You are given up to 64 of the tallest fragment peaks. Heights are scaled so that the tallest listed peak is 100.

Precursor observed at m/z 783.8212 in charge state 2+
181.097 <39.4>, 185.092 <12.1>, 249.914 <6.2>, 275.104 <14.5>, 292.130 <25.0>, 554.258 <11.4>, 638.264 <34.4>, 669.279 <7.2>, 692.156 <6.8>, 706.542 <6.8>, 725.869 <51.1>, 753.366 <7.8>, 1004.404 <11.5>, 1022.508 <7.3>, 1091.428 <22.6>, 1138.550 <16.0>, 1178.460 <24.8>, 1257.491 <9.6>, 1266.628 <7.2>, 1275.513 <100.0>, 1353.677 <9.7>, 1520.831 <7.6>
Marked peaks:
mz,ion
1275.51,y11
638.26,y11 2+
292.13,b2
1178.46,y10
1091.43,y9
275.10,b2-NH3
185.09,int PS
1004.40,y8
554.26,y4
669.28,y5
Best candidate: YQPSSGYDDYSER (confident)
PTMs: none; Chemical formula: C67H91N17O27; Calculated monoisotopic mass: 1565.6270 Da; Mass error: +0.5 ppm; Matched intensity: 60%; Backbone bonds with an ion: 6 of 12; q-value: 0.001; Protein: Uncharacterized protein (RvY_04133-1, A0A1D1UTZ0); Position in protein: 159-171; Taxon: Ramazzottius varieornatus; Order taken from the database: Y1-Q2, G6-D8, Y10-R13

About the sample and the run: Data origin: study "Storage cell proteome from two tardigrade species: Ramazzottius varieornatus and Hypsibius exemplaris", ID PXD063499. Species in the dataset: Ramazzottius varieornatus and Hypsibius exemplaris. Digested with trypsin. Note that the data were acquired on Orbitrap Exploris 480 with HCD fragmentation.